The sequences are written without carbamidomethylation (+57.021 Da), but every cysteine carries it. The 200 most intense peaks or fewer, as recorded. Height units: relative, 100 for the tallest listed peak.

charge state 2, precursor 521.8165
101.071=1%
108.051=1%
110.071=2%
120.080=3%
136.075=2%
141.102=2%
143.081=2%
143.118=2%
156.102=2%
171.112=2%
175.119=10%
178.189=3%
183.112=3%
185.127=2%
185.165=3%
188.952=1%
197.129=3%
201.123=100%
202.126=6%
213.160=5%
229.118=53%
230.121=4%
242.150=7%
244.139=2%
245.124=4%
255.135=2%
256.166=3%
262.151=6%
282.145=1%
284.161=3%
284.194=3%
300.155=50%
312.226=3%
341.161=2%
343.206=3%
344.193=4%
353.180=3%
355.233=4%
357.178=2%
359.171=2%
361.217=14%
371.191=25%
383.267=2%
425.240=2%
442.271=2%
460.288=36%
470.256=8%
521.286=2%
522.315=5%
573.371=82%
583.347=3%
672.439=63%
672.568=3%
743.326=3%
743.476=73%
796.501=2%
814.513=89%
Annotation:
201.123,a_2
814.513,y_8
573.371,y_5
743.476,y_7
672.439,y_6
229.118,b_2
300.155,b_3
460.288,y_4
371.191,b_4
361.217,y_3
175.119,y_1
470.256,b_5
242.150,int. AAV
262.151,y_2
202.126,a_2 13C
213.160,int. VL
230.121,b_2 13C
355.233,int. LAAV
245.124,y_2-NH3
344.193,y_3-NH3
583.347,b_6
185.165,int. VL-CO
343.206,y_3-H2O
312.226,int. VLV
256.166,int. LAA
353.180,b_4-H2O
284.194,int. AVL
383.267,int. AVLV
143.081,int. AA
143.118,int. AV-CO
185.127,int. LA
796.501,y_8-H2O
244.139,y_2-H2O
171.112,int. AV
282.145,b_3-H2O
Match: DLAAVLVVSR
Chance of being right: 99%
Competing matches: none found
Theoretical neutral mass: 1041.6182 Da
Matched intensity: 93%
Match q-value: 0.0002

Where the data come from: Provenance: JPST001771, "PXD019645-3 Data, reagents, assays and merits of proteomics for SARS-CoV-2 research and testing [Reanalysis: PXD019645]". Proteins were subjected to digestion with trypsin. Data acquired on Orbitrap Fusion Lumos.